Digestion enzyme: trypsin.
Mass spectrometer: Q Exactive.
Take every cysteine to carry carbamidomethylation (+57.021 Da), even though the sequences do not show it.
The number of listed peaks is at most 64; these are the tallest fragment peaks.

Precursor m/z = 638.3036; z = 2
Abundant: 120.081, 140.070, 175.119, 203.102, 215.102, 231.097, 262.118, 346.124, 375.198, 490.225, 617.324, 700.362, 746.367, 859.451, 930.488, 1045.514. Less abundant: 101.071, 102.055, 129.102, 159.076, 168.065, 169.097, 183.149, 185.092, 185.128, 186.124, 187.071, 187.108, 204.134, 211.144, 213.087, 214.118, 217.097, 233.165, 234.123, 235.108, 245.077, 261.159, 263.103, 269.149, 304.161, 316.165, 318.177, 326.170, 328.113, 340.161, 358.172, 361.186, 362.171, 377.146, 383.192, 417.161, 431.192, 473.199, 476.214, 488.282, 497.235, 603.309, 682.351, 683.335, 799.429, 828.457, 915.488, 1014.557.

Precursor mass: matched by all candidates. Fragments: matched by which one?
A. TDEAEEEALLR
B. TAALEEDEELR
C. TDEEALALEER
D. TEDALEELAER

Final answer: D, TEDALEELAER. In terms of matched b and y ions, the counts are 5 for A, 1 for B, 5 for C and 12 for D.

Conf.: 0.90
Labelled peaks: y1 = 175.119 | y2 = 304.161 | y3 = 375.198 | y4 = 488.282 | y5 = 617.324 | y6 = 746.367 | y7 = 859.451 | y8 = 930.488 | y9 = 1045.514 | b2 = 231.097 | b3 = 346.124 | b4 = 417.161 | y3-NH3 = 358.172 | b2-H2O = 213.087 | b3-H2O = 328.113 | a2 = 203.102 | Imm-E = 102.055